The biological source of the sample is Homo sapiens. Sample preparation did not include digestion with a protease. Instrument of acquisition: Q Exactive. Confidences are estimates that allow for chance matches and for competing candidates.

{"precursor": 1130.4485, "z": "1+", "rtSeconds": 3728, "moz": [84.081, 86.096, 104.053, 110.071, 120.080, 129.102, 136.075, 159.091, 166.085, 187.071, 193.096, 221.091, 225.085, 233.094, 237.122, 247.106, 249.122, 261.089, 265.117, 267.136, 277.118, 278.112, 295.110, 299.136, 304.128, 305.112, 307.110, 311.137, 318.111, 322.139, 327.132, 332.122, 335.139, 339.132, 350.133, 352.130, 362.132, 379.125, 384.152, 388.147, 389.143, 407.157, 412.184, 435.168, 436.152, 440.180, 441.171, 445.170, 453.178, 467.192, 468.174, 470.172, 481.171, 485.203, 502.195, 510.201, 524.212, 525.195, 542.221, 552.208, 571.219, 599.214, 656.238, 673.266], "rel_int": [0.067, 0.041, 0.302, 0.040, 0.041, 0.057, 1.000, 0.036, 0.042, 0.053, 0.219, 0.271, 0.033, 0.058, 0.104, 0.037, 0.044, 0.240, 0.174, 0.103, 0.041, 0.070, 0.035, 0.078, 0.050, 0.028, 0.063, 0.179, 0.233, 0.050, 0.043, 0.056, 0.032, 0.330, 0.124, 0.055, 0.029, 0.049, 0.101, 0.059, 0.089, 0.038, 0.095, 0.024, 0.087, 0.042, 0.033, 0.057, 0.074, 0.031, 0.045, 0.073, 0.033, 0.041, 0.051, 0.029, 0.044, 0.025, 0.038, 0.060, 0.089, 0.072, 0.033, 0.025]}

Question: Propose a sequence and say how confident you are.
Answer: GYMEGYYTF
Confidence: 0.99

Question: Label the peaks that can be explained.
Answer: M immonium at 104.053 | F immonium at 120.080 | Y immonium at 136.075 | y1 at 166.085 | a2 at 193.096 | b2 at 221.091 | y2-H2O at 249.122 | y2 at 267.136 | MEG internal at 318.111 | EGY-H2O internal at 332.122 | EGY internal at 350.133 | b3 at 352.130 | GYY internal at 384.152 | y3-H2O at 412.184 | a4 at 453.178 | b4 at 481.171 | GYYT internal at 485.203

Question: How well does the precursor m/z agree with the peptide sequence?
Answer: theoretical_mz=1130.4499; error=-1.3 ppm.